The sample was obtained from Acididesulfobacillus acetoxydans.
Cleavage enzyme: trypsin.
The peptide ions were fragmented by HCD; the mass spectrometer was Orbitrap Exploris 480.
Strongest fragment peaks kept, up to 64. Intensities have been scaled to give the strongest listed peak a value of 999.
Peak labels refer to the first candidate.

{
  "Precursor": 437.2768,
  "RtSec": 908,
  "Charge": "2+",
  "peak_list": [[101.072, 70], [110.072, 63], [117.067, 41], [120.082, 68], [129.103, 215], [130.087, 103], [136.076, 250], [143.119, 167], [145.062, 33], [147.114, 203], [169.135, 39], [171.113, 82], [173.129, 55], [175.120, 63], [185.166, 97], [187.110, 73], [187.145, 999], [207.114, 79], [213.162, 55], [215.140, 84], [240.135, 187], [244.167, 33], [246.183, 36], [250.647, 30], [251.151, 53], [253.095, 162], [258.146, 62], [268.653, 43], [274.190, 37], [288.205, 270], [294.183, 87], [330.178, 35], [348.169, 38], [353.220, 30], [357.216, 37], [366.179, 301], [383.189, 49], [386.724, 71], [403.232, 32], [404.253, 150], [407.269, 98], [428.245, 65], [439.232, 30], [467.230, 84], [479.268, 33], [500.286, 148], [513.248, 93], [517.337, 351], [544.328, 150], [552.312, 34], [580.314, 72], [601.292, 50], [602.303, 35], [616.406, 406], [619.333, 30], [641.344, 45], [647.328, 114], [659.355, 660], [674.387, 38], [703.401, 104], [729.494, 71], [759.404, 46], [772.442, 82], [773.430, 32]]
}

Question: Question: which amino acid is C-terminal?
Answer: K, lysine.

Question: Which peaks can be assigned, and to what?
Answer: {"a2": 117.067, "y1-H2O": 129.103, "y1-NH3": 130.087, "b2": 145.062, "y1": 147.114, "b3-H2O": 240.135, "y2": 246.183, "b3": 258.146, "b4": 357.216, "y4": 404.253, "y5": 517.337, "y6": 616.406, "y7": 729.494}

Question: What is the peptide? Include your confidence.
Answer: GSIVIGTVK (confidence 99%)
Probably mixed in: TIDHLFK (2+, m/z 437.25): b2 215.140, y2 294.183, y3 407.269, b4 467.230, y4 544.328, b5 580.314, y5 659.355, y6 772.442